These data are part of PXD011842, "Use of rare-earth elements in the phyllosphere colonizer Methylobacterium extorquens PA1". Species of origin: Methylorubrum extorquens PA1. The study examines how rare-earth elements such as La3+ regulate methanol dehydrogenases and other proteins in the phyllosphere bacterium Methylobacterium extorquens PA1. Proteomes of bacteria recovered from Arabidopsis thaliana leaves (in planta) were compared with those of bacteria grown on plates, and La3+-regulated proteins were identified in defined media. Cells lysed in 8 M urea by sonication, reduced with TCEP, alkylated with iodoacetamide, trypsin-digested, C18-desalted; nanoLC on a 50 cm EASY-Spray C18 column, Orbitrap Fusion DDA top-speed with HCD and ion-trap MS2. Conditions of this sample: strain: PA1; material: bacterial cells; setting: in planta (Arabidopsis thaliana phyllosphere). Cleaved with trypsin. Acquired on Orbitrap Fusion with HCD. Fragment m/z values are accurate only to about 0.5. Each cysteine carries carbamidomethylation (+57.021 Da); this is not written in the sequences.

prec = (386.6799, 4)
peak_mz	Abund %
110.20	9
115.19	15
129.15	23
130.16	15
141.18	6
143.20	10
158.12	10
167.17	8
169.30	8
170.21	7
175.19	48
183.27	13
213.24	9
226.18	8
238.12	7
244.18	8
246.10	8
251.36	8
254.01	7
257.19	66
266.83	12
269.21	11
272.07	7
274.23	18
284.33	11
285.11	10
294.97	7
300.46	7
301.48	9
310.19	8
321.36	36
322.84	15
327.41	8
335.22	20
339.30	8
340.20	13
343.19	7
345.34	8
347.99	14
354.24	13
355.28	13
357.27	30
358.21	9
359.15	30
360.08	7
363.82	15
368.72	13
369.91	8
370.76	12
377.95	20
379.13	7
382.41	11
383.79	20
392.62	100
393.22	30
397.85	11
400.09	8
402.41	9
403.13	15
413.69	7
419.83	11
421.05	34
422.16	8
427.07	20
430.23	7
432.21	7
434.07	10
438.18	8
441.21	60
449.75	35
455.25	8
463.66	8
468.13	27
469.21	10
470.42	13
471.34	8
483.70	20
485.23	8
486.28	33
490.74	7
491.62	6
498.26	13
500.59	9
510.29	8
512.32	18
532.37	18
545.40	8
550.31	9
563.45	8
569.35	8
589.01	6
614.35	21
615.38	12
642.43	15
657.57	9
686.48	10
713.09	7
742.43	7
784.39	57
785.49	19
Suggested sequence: MRDEHDPIEM[Oxidation]VR (99%)
PTMs: oxidation on M10; Elemental formula: C62H102N20O22S2; Intensity explained: 29%; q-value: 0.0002; Source protein: Pyruvate dehydrogenase E1 component subunit alpha (pdhA, A0AAX3W968); Taxon: Methylorubrum extorquens
Ion assignments: immonium H = 110.20 | y1-17 = 158.12 | y1 = 175.19 | y2-17 = 257.19 | y2 = 274.23 | b5^2+ = 335.22 | b6^2+ = 392.62 | b3 = 403.13 | y7^2+ = 438.18 | b7^2+ = 441.21 | y4 = 550.31 | y6-18 = 742.43 | b6 = 784.39 | b6 M+1 = 785.49